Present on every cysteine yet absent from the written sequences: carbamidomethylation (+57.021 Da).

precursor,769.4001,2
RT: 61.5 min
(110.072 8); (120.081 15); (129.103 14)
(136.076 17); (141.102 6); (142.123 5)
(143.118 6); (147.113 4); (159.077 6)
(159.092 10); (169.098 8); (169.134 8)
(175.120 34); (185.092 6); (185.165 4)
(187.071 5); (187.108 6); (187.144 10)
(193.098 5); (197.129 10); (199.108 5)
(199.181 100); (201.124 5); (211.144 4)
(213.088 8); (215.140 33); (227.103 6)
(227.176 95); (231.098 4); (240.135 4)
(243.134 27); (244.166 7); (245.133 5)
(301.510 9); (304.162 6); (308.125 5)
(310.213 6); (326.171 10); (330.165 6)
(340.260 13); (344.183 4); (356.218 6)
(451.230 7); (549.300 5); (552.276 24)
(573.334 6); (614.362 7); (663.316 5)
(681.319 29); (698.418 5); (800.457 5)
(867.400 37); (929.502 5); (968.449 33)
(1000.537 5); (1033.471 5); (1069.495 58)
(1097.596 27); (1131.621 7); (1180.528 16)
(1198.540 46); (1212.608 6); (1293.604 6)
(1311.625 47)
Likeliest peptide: LLLETTWETFER [0.99]
Mods: none; Chemical formula: C71H108N16O22; Observed mass: 1536.786 Da
Peak identities: F immonium (120.081), W immonium (159.092), y1 (175.120), a2 (199.181), ET-18 internal (213.088), LE-28 internal (215.140), b2 (227.176), ET internal (231.098), LE internal (243.134), y2 (304.162), LET-18 internal (326.171), b3 (340.260), LET internal (344.183), LLE internal (356.218), y3 (451.230), y4 (552.276), y5-18 (663.316), y5 (681.319), y6 (867.400), y7 (968.449), y8 (1069.495), y9-18 (1180.528), y9 (1198.540), y10-18 (1293.604), y10 (1311.625)

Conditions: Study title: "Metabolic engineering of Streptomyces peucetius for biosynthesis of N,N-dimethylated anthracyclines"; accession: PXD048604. Taxon: Streptomyces peucetius subsp. caesius. The protein sample was treated with trypsin for digestion. Which instrument and fragmentation? Q Exactive HF and HCD.